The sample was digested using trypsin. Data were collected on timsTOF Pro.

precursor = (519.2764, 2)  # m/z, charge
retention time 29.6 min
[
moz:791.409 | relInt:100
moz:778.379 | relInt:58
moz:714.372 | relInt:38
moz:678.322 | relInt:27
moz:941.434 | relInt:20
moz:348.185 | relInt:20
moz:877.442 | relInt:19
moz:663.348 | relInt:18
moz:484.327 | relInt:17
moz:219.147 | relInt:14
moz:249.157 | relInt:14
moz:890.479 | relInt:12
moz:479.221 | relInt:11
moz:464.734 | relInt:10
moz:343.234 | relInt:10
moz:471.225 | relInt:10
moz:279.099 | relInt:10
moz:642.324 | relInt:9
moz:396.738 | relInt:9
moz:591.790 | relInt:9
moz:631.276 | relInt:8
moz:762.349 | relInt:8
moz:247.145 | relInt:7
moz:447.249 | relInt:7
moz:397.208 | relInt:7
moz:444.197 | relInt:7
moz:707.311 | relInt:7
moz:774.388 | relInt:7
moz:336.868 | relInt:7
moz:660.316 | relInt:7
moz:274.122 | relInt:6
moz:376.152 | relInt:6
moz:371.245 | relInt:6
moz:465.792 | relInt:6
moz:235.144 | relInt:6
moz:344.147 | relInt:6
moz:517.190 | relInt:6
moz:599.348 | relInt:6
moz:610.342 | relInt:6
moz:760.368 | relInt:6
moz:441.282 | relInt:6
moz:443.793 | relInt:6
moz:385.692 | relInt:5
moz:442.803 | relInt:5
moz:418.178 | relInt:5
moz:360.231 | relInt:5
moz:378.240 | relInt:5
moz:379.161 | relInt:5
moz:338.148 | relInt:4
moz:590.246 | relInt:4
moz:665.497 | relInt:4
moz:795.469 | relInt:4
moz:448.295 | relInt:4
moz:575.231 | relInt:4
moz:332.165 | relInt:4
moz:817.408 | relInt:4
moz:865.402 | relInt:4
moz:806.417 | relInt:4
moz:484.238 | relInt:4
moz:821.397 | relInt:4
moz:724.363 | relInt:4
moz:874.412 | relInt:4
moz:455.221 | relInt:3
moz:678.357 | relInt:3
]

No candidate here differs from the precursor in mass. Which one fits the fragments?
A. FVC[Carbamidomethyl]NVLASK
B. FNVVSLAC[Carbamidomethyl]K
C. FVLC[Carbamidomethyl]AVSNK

C, i.e. FVLC[Carbamidomethyl]AVSNK.

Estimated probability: 0.99
Interpreted peaks:
| m/z | ion |
|---|---|
| 348.185 | y3 |
| 447.249 | y4 |
| 678.322 | y6 |
| 791.409 | y7 |
| 890.479 | y8 |
| 247.145 | b2 |
| 360.231 | b3 |
| 660.316 | y6-H2O |
| 774.388 | y7-NH3 |
| 874.412 | b8-NH3 |
| 219.147 | a2 |
| 418.178 | int(C[Carbamidomethyl]AVS) |